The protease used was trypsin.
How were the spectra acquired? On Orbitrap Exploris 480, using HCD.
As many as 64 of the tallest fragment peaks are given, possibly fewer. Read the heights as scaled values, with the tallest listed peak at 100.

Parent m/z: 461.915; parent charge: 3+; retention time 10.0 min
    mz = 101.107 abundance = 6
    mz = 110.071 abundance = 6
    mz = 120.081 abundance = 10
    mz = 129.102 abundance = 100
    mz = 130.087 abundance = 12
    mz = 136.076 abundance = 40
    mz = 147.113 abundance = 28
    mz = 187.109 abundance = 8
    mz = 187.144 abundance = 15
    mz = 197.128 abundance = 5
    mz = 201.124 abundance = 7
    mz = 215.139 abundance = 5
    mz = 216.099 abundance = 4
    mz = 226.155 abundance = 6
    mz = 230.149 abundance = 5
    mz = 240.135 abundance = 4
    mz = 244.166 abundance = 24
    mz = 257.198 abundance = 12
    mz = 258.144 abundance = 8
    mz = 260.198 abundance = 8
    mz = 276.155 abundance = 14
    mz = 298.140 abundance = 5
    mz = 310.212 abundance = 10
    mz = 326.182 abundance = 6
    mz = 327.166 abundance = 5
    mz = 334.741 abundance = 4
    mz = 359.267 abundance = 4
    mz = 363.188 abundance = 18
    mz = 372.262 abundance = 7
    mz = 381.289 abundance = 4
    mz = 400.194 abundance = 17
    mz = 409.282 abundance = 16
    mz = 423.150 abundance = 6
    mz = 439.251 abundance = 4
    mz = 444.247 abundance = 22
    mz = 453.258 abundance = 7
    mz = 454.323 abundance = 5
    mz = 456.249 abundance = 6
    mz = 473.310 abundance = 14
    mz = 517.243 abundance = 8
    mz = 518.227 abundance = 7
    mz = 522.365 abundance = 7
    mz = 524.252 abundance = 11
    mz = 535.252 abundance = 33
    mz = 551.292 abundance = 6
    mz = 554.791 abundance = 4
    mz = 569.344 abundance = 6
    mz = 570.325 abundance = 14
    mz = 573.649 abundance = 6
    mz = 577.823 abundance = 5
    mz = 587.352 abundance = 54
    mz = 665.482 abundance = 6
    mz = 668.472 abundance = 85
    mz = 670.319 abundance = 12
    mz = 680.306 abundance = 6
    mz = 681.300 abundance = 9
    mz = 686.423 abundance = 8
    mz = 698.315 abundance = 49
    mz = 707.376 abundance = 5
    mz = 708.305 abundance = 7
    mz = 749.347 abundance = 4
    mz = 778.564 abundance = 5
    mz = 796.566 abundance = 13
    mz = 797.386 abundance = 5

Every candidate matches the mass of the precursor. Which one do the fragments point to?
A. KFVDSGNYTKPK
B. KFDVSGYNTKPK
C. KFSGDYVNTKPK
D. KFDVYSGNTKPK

It's C: KFSGDYVNTKPK. b and y ions matched: 5 for A, 7 for B, 10 for C and 8 for D.

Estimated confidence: 99%
What each peak is: 147.113 y_1; 244.166 y_2; 372.262 y_3; 473.310 y_4; 587.352 y_5; 686.423 y_6; 554.791 y_10++; 535.252 b_5; 698.315 b_6; 797.386 b_7; 129.102 y_1-H2O; 130.087 y_1-NH3; 226.155 y_2-H2O; 569.344 y_5-H2O; 570.325 y_5-NH3; 517.243 b_5-H2O; 518.227 b_5-NH3; 680.306 b_6-H2O; 101.107 a_1; 670.319 a_6; 423.150 internal SGDY; 120.081 imm F; 136.076 imm Y